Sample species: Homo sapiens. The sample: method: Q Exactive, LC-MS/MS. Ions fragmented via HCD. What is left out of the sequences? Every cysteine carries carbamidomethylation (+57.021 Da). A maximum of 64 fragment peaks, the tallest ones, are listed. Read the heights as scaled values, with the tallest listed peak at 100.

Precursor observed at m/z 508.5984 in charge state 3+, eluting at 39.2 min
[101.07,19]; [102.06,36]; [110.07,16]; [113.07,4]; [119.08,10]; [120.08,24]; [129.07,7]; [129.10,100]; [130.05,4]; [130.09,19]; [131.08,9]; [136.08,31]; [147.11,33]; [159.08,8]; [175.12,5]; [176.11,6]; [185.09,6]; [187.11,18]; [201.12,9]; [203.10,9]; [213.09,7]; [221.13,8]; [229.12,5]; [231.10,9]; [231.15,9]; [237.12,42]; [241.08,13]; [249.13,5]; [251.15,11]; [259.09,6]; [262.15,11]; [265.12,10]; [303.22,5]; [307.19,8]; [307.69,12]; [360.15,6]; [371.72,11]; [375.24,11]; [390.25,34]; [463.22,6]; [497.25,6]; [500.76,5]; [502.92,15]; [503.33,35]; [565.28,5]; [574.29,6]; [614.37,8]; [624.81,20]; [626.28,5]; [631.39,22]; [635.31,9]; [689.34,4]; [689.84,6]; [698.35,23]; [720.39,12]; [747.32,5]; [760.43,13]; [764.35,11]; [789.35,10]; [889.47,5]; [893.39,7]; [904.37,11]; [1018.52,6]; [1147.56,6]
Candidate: KFTEEEEQLSRK
Certainty: 99%
Molecular formula: C65H106N18O24
Mass error: +7.0 ppm
Explained intensity: 65%
Backbone bonds with an ion: 11 of 11
Source protein: Cocaine esterase (CES2, O00748)
Residues: 475-486
Species: Homo sapiens
Observed mass: 1522.773 Da
Residues whose order the peaks leave open: none
Fragment ions:
101.07: immonium Q
102.06: immonium E
120.08: immonium F
129.10: y1-H2O
130.09: y1-NH3
147.11: y1
201.12: LS internal
221.13: FT-CO internal
241.08: EE-H2O internal
249.13: FT internal
259.09: EE internal
303.22: y2
307.19: y5-H2O++
307.69: y5-NH3++
371.72: y6-H2O++
390.25: y3
500.76: y8-H2O++
502.92: parent-NH3+++
503.33: y4
565.28: y9-H2O++
574.29: y9++
614.37: y5-NH3
624.81: y10++
631.39: y5
635.31: b5
689.34: b11++
689.84: b11++ isotope
698.35: y11++
747.32: b6-NH3
760.43: y6
764.35: b6
889.47: y7
893.39: b7
1018.52: y8
1147.56: y9